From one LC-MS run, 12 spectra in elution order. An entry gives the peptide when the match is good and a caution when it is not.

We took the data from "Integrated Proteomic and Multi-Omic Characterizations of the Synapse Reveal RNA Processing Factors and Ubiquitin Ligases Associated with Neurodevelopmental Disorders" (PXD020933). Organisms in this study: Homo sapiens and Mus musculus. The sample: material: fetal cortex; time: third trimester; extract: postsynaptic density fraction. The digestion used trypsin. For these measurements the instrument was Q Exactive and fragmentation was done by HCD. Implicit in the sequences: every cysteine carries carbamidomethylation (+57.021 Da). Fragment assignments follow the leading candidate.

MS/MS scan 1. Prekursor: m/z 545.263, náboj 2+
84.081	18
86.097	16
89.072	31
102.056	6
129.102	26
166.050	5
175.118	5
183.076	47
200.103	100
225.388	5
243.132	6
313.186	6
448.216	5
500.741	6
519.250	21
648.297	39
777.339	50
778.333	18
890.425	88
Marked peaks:
175.118,y1+
448.216,y4+
519.250,y5+
648.297,y6+
777.339,y7+
890.425,y8+
200.103,b2+
313.186,b3+
500.741,y9-H2O++
183.076,b2-NH3+
243.132,internal LE
86.097,immonium L/I
102.056,immonium E
Proposed peptide: AQLEEAS(+27.99)SAR
P(correct): 0.45
Other candidates: AQLEEASS(+27.99)AR, 0.45
These differ only in where the modification sits.
Precursor neutral mass: 1088.511 Da

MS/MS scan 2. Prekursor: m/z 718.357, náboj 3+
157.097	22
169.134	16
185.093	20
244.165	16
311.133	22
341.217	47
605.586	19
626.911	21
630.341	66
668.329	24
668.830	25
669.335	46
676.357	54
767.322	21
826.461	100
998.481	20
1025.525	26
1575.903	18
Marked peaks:
630.341,y6+
826.461,y8+
998.481,y19++
157.097,b2+
Proposed peptide: GVDTEDAHKSNATPVPEVASK isolated at M+1
P(correct): 0.60
Precursor neutral mass: 2152.049 Da (M+1 peak)

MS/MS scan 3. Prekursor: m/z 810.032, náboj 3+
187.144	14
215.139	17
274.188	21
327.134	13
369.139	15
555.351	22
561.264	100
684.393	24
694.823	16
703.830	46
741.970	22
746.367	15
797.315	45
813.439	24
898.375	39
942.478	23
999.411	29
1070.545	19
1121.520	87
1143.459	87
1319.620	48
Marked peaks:
797.315,y6+
999.411,y8+
1143.459,y10+
555.351,b5+
684.393,b6+
813.439,b7+
942.478,b8+
1070.545,b9+
Proposed peptide: KIAELEEEQSQGSTTN(+0.98)SDWM(+15.99)K
P(correct): 0.80
Precursor neutral mass: 2427.074 Da

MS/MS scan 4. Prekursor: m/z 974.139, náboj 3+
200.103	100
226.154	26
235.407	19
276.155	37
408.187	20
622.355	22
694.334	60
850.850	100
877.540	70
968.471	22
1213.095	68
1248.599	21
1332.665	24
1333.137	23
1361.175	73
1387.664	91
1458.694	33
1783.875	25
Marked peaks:
276.155,y2+
1387.664,y13+
694.334,y13++
1458.694,y14+
1783.875,y17+
1213.095,y23++
1248.599,y24++
1332.665,y26++
1361.175,y27++
200.103,b2+
408.187,b5-NH3+
968.471,precursor-NH3+++
226.154,internal PK
622.355,internal PKPVEA
Proposed peptide: AQGPAASAEEPKPVEAPAANS(+27.99)DQTVTVKE
P(correct): 0.20
Other candidates: AQGPAASAEEPKPVEAPAANSDQT(+27.99)VTVKE, 0.10; AQGPAASAEEPKPVEAPAANSDQTVT(+27.99)VKE, 0.10
These differ only in where the modification sits.
Precursor neutral mass: 2919.395 Da

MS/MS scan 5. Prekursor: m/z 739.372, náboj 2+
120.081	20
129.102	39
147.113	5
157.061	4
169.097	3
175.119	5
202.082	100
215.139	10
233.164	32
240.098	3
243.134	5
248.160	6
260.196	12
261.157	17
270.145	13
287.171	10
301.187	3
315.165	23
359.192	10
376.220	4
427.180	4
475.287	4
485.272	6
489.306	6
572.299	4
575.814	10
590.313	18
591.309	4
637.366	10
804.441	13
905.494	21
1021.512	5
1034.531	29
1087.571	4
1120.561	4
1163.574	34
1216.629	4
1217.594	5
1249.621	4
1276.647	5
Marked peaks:
260.196,y2+
475.287,y4+
590.313,y5+
804.441,y7+
905.494,y8+
1034.531,y9+
1163.574,y10+
1276.647,y11+
202.082,b2+
315.165,b3+
572.299,y5-H2O+
427.180,b4-NH3+
287.171,a3+
215.139,internal TI
243.134,internal IE
Proposed peptide: SNIEETTIS(+27.99)SQKI
P(correct): 0.80
Other candidates: SNIEETTISS(+27.99)QKI, 0.10
These differ only in where the modification sits.
Precursor neutral mass: 1476.729 Da

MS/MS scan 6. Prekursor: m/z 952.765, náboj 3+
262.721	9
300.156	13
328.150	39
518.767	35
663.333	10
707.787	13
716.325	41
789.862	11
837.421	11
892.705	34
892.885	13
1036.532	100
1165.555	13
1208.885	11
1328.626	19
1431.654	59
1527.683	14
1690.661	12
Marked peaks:
663.333,y6+
1036.532,y9+
518.767,y9++
1165.555,y10+
1328.626,y11+
707.787,b14++
1527.683,b15+
Proposed peptide: GSDTLSHSQDN(+0.98)GVDIYEPLYTQGETK isolated at M+1
P(correct): 0.55
Precursor neutral mass: 2855.273 Da (M+1 peak)

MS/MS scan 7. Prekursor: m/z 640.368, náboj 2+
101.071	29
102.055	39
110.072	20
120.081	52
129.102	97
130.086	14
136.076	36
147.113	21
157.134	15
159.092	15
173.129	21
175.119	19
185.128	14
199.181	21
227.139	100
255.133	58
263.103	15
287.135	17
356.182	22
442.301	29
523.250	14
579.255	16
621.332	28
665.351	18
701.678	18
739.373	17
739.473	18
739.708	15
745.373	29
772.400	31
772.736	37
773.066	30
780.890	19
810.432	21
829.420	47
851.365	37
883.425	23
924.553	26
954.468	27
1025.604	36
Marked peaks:
147.113,y1+
442.301,y4+
739.473,y7+
924.553,y9+
1025.604,y10+
255.133,b2+
356.182,b3+
129.102,y1-H2O+
130.086,y1-NH3+
523.250,b5-H2O+
227.139,a2+
287.135,internal TGQ
101.071,immonium Q
Proposed peptide: (+26.02)-DLTGQVPTPVVK
P(correct): 0.30
Precursor neutral mass: 1278.721 Da

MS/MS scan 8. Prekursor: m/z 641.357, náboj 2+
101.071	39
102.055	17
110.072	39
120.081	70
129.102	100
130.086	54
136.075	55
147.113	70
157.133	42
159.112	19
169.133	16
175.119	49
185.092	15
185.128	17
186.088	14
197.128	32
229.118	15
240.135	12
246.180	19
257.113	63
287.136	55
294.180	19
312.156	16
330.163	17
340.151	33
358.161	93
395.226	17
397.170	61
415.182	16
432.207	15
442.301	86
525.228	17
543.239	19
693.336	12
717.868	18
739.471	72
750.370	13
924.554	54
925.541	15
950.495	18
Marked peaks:
147.113,y1+
246.180,y2+
442.301,y4+
739.471,y7+
924.554,y9+
257.113,b2+
358.161,b3+
415.182,b4+
543.239,b5+
129.102,y1-H2O+
130.086,y1-NH3+
340.151,b3-H2O+
397.170,b4-H2O+
525.228,b5-H2O+
229.118,a2+
330.163,a3+
169.133,internal VP-CO
186.088,internal GQ
197.128,internal VP
287.136,internal TGQ
395.226,internal VPTP
101.071,immonium Q
Proposed peptide: (+27.99)-DLTGQVPTPVVK
P(correct): 0.90
Modified residues: formylation on the N-terminus | Elemental formula: C57H96N14O19 | Bond coverage: 7 of 11 | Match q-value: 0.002 | Precursor neutral mass: 1280.699 Da

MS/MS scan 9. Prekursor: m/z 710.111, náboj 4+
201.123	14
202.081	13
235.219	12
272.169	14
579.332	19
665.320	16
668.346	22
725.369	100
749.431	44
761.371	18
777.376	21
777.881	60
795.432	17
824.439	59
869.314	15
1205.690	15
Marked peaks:
668.346,y6+
725.369,y7+
824.439,y8+
777.376,y15++
795.432,b8+
761.371,b16-H2O++
201.123,internal VT
777.881,y15++ 13C
Proposed peptide: KDPQGLGVTSDAIADACQALVGPTAHSR isolated at M+2
P(correct): 0.60
Precursor neutral mass: 2836.415 Da (M+2 peak)

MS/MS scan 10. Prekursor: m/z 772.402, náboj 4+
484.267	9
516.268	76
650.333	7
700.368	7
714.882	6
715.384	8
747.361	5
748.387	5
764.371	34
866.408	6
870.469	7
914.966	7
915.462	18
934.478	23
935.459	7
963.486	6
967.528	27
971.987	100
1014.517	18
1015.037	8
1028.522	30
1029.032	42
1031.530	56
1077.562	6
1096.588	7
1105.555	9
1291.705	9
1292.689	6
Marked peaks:
650.333,y5+
934.478,y8+
1031.530,y9+
516.268,y9++
764.371,b6+
1077.562,b9+
1291.705,b11+
714.882,b12++
914.966,b16++
971.987,b17++
1028.522,b18++
1105.555,b20++
967.528,y9-CH4SO+
1014.517,y9-NH3+
484.267,y9-CH4SO++
963.486,b17-NH3++
715.384,b12++ 13C
1029.032,b18++ 13C
Proposed peptide: (+27.99)-HLDRVDSILLTHIGDDNLPGINSM(+15.99)LQR
P(correct): 0.15
Other candidates: HLDRVDS(+27.99)ILLTHIGDDNLPGINSM(+15.99)LQR, 0.15
These differ only in where the modification sits.
Precursor neutral mass: 3085.579 Da

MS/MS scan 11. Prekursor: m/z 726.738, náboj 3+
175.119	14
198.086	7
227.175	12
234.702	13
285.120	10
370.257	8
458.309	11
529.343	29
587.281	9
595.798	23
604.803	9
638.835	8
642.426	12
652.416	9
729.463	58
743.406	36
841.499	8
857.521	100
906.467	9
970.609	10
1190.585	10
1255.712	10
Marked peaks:
175.119,y1+
458.309,y4+
529.343,y5+
642.426,y6+
729.463,y7+
857.521,y8+
970.609,y9+
743.406,b6+
906.467,b7+
604.803,b10++
1255.712,y12-NH3+
1190.585,b10-H2O+
595.798,b10-H2O++
Proposed peptide: (+27.99)-QYKPVVYSNTIQSLAAIVR
P(correct): 0.85
Modified residues: formylation on the N-terminus | Elemental formula: C99H160N26O29 | Bond coverage: 9 of 18 | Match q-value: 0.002 | Precursor neutral mass: 2177.192 Da

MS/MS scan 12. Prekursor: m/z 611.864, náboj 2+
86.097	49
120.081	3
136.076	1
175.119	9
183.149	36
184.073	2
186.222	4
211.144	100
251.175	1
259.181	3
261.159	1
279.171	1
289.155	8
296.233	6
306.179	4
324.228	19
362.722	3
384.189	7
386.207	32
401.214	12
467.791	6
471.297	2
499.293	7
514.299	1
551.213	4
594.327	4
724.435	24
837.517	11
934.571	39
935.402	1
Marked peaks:
175.119,y1+
401.214,y3+
514.299,y4+
306.179,y5++
724.435,y6+
362.722,y6++
837.517,y7+
934.571,y8+
467.791,y8++
289.155,b2+
386.207,b3+
499.293,b4+
384.189,y3-NH3+
594.327,y5-NH3+
261.159,a2+
471.297,a4+
183.149,internal IP-CO
211.144,internal IP
324.228,internal IPL
86.097,immonium L/I
120.081,immonium F
Proposed peptide: (+27.99)-FIPLIPIPER
P(correct): 0.90
Modified residues: formylation on the N-terminus | Elemental formula: C60H95N13O14 | Bond coverage: 7 of 9 | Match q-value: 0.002 | Precursor neutral mass: 1221.713 Da